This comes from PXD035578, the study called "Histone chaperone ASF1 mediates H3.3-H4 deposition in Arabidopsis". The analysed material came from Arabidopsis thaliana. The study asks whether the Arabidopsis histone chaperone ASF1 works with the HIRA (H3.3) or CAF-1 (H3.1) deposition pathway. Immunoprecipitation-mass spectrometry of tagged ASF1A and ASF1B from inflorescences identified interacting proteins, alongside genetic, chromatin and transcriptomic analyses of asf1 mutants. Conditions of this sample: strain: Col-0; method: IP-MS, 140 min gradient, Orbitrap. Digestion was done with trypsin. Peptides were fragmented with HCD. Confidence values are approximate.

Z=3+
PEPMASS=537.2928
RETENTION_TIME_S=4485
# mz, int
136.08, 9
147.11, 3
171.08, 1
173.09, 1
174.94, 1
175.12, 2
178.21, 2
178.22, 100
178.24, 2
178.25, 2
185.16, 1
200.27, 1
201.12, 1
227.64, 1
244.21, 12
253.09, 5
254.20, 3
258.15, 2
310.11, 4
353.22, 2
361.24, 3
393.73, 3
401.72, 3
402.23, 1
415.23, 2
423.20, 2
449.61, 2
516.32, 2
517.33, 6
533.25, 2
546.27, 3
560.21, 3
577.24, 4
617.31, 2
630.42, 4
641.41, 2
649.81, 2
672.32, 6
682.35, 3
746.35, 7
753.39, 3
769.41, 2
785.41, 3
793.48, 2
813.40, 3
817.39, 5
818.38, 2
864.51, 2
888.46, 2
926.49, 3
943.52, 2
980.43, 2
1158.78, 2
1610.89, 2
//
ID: M(+15.99)REIAEAYLGVTIK
Estimated confidence: very strong, 99%
Runners-up: none in contention
Modifications: oxidation on M1
Molecular formula: C71H120N18O22S
Calculated monoisotopic mass: 1608.8545 Da
Precursor error: +1.3 ppm
Share of listed intensity explained: 21%
Precursor neutral mass: 1608.857 Da
Peak assignments:
mz,ion
136.08,Imm-Y
746.35,b6
517.33,y5
817.39,b7
630.42,y6
753.39,b7-CH4SO
546.27,b4
147.11,y1
682.35,b6-CH4SO
361.24,y3
617.31,b5
793.48,y7
864.51,y8
980.43,b8